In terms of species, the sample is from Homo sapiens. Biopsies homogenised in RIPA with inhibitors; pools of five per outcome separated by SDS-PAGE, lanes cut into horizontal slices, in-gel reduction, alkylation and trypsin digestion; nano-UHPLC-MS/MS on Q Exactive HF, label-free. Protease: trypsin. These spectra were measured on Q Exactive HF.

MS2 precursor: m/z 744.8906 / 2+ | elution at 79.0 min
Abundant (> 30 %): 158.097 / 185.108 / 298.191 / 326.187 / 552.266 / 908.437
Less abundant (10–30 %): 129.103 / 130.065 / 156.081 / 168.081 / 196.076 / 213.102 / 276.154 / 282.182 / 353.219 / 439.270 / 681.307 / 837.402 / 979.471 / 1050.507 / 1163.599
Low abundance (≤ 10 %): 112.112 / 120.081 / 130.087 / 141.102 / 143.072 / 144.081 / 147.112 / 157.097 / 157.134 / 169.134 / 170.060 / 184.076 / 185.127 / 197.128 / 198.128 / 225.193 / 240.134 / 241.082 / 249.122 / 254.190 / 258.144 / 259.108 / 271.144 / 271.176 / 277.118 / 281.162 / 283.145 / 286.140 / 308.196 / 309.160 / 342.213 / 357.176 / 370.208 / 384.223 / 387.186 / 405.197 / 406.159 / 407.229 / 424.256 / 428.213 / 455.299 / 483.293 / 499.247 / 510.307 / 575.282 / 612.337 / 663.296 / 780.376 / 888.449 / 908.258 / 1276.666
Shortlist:
  (+26.02)-WLLAAAGVEFEEK	85%
Theoretical neutral mass: 1487.7660 Da
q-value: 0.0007
Observed mass: 1487.767 Da
Order not shown by the fragments: none
Marked peaks: 120.081 immonium F | 129.103 y1-H2O | 130.087 y1-NH3 | 147.112 y1 | 157.097 internal-GV | 157.134 internal-LA-CO | 185.108 a1 | 185.127 internal-LA | 213.102 b1 | 249.122 internal-EF-CO | 258.144 y2-H2O | 259.108 internal-EF-H2O | 276.154 y2 | 277.118 internal-EF | 286.140 internal-GVE | 298.191 a2 | 326.187 b2 | 357.176 internal-AGVE | 387.186 y3-H2O | 405.197 y3 | 406.159 internal-EFE | 439.270 b3 | 510.307 b4 | 552.266 y4 | 663.296 y5-H2O | 681.307 y5 | 780.376 y6 | 837.402 y7 | 908.437 y8 | 979.471 y9 | 1050.507 y10 | 1163.599 y11 | 1276.666 y12